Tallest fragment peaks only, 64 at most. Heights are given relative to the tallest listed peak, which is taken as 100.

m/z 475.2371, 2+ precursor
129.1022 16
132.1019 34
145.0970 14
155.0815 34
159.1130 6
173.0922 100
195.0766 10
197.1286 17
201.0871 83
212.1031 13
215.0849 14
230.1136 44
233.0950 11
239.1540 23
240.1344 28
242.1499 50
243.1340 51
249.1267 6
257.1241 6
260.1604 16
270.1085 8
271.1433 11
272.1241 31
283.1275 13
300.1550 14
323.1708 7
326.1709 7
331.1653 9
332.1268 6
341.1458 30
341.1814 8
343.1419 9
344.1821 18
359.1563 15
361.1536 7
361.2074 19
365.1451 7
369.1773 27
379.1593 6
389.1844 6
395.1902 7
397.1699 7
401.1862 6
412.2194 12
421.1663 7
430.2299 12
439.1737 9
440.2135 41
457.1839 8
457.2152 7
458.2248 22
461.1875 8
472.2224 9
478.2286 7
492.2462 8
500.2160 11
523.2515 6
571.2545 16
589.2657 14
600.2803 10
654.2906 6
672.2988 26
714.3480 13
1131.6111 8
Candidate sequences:
* AEASVMTQL 0.99
PTMs: none | Mass error: +1.1 ppm | Share of listed intensity explained: 62% | Bond coverage: 7 of 8 | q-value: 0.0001 | Measured neutral mass: 948.460 Da | Stretches of unproven order: A1-E2
Assigned peaks:
| m/z | ion |
|---|---|
| 132.10 | y1 |
| 173.09 | a2 |
| 201.09 | b2 |
| 212.10 | TQ-H2O internal |
| 215.08 | MT-H2O internal |
| 230.11 | TQ internal |
| 233.10 | MT internal |
| 242.15 | y2-H2O |
| 243.13 | y2-NH3 |
| 260.16 | y2 |
| 272.12 | b3 |
| 341.15 | b4-H2O |
| 343.14 | MTQ-H2O internal |
| 344.18 | y3-NH3 |
| 359.16 | b4 |
| 361.15 | MTQ internal |
| 361.21 | y3 |
| 389.18 | ASVM internal |
| 430.23 | a5 |
| 440.21 | b5-H2O |
| 458.22 | b5 |
| 492.25 | y4 |
| 571.25 | b6-H2O |
| 589.27 | b6 |
| 672.30 | b7-H2O |

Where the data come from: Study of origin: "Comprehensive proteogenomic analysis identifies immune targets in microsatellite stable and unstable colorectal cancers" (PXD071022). The sample is from Homo sapiens. Recorded for this sample: material: primary tumor tissue (sigmoid colon); clinical group: colon adenocarcinoma; extract: HLA class I peptides (W6/32 immunoprecipitation). No enzymatic digestion preceded the measurement of these peptides. The measurements were made on Orbitrap Ascend.